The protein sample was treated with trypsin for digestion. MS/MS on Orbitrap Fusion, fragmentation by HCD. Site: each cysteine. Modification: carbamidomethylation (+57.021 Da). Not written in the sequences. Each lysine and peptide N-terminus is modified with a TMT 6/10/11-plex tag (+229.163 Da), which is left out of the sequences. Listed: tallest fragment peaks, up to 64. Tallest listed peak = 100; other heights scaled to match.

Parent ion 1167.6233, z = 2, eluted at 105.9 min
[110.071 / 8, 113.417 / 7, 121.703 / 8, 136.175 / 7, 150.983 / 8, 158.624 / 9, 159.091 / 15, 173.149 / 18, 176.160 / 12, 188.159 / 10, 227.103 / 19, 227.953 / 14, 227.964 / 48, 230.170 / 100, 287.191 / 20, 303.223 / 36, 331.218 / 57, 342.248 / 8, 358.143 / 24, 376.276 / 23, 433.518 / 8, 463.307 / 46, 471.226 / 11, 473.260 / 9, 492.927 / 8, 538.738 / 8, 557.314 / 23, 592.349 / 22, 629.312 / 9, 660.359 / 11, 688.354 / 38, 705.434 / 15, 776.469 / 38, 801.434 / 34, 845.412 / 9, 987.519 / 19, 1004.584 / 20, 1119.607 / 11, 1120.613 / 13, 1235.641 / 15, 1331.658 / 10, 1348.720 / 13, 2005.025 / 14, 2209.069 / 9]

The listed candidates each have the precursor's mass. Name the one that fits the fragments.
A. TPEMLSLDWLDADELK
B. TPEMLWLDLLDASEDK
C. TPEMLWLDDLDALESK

Option C: TPEMLWLDDLDALESK. Matched b and y ion counts: 5 for A, 7 for B and 12 for C.

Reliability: 0.99
Peak assignments: 159.091 -> imm W | 227.103 -> int(PE) | 230.170 -> intact tag | 303.223 -> a1 | 331.218 -> b1 | 358.143 -> int(PEM) | 376.276 -> y1 | 463.307 -> y2 | 471.226 -> int(PEML) | 557.314 -> b3 | 592.349 -> y3 | 660.359 -> a4 | 688.354 -> b4 | 705.434 -> y4 | 776.469 -> y5 | 801.434 -> b5 | 987.519 -> b6 | 1004.584 -> y7 | 1119.607 -> y8 | 1120.613 -> y8 iso1